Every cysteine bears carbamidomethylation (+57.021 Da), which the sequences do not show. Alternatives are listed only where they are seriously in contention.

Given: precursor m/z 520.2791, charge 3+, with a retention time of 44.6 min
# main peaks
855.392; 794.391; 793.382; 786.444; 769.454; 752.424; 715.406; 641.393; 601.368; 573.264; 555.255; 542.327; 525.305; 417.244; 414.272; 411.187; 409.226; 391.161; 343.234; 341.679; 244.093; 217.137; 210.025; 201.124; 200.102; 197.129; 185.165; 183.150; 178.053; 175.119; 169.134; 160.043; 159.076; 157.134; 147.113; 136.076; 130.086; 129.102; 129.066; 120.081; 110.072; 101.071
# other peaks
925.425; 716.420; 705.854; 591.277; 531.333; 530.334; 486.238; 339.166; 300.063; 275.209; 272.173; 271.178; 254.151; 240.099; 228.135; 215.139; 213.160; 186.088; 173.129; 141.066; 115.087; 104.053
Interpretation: QDFLSAQQVQAPVK - 99%
Modifications: none
Formula: C69H111N19O22
Monoisotopic mass: 1557.8151 Da
Precursor mass error: +0.2 ppm
Share of listed intensity explained: 37%
Cleavages seen: 9 of 13
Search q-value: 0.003
Protein match: Protein-arginine deiminase type-4 (PADI4, Q9UM07)
Location: 448-461
Protein's organism: Homo sapiens
Precursor neutral mass: 1557.815 Da
Peak identities:
y1	147.113
y3	343.234
y4	414.272
y5	542.327
y6	641.393
y7	769.454
b2	244.093
b3	391.161
b5	591.277
y1-H2O	129.102
y1-NH3	130.086
y5-NH3	525.305
y7-NH3	752.424
b4-H2O	486.238
b5-H2O	573.264
a1	101.071
imm. F	120.081

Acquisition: Peptides were produced with trypsin as the protease. Mass spectrometer: Q Exactive. Fragmentation method: HCD.